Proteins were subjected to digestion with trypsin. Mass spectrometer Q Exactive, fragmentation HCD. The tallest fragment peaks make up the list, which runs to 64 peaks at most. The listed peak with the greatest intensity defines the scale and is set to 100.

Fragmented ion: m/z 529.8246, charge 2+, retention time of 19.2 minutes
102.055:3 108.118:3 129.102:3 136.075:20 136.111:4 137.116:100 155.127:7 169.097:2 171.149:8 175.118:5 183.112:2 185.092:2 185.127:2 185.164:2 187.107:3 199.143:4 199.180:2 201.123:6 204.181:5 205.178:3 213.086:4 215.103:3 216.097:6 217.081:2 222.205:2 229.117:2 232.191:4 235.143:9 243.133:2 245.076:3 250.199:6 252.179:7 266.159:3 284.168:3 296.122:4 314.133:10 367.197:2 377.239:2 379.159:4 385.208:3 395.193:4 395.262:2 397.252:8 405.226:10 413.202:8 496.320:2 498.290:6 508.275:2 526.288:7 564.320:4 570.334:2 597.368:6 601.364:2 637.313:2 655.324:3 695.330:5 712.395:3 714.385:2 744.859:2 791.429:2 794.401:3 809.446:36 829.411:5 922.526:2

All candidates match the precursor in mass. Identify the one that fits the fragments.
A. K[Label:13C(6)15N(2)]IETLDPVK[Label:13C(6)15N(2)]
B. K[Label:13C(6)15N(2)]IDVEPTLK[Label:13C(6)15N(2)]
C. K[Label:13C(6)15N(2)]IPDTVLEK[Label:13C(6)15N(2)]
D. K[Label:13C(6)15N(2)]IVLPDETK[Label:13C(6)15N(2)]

It is C, K[Label:13C(6)15N(2)]IPDTVLEK[Label:13C(6)15N(2)].

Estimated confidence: secure, 99%
Assigned peaks:
137.116,y(1)-H2O
809.446,y(7)
314.133,internal PDT
405.226,y(7)^2
413.202,internal PDTV
397.252,y(3)
155.127,y(1)
526.288,internal PDTVL
250.199,b(2)
597.368,y(5)
296.122,internal PDT-H2O
232.191,b(2)-H2O
712.395,y(6)
266.159,y(2)-H2O
655.324,internal PDTVLE
102.055,immonium E
284.168,y(2)
222.205,a(2)
922.526,y(8)
496.320,y(4)
791.429,y(7)-H2O